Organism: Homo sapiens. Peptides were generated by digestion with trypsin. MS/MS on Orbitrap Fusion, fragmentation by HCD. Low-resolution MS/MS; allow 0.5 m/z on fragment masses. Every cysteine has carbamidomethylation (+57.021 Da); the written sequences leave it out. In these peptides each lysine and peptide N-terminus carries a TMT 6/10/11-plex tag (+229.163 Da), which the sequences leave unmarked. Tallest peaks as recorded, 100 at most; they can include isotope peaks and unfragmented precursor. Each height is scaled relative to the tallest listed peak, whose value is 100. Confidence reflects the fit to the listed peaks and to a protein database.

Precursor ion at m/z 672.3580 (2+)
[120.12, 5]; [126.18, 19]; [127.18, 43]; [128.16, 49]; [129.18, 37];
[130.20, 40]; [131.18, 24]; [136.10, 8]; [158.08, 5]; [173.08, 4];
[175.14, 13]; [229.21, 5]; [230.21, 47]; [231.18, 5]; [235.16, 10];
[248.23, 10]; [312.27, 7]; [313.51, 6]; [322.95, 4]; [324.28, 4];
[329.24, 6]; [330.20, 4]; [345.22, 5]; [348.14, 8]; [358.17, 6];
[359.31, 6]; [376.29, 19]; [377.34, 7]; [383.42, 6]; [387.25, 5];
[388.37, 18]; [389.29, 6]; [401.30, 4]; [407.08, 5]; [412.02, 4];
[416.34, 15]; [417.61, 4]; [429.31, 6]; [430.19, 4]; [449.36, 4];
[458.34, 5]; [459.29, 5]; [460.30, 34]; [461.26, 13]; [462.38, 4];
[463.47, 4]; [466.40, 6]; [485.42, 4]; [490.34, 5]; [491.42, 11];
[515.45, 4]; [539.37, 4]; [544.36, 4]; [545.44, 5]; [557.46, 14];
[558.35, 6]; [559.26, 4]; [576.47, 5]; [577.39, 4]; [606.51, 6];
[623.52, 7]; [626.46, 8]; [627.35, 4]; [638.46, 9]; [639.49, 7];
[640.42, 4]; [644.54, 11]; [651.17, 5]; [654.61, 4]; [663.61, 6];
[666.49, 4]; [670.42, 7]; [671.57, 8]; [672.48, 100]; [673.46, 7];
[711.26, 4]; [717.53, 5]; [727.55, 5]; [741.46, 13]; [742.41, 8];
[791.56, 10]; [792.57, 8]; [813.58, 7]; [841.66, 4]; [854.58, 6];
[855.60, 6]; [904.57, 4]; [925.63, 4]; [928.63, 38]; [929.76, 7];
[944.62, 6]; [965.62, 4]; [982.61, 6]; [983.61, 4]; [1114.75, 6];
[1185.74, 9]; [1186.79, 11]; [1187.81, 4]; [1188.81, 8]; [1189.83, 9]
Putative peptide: WPNSVMAPGR (probable, 95%)
Modifications: only the fixed ones
Elemental formula: C57[13C]4H95N16[15N]O15S
Theoretical neutral mass: 1342.7019 Da
Precursor mass error: -0.3 ppm
Bond coverage: 6 of 9
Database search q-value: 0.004
Source protein: Mitotic deacetylase-associated SANT domain protein (MIDEAS, Q6PJG2)
Location: 97-106
Organism: Homo sapiens
Ions assigned: {"175.14": "y1", "312.27": "y3-NH3", "329.24": "y3", "388.37": "a1", "416.34": "b1", "485.42": "a2", "663.61": "parent-H2O 2+", "717.53": "y7", "813.58": "b5", "928.63": "y9", "929.76": "y9 M+1", "944.62": "b6"}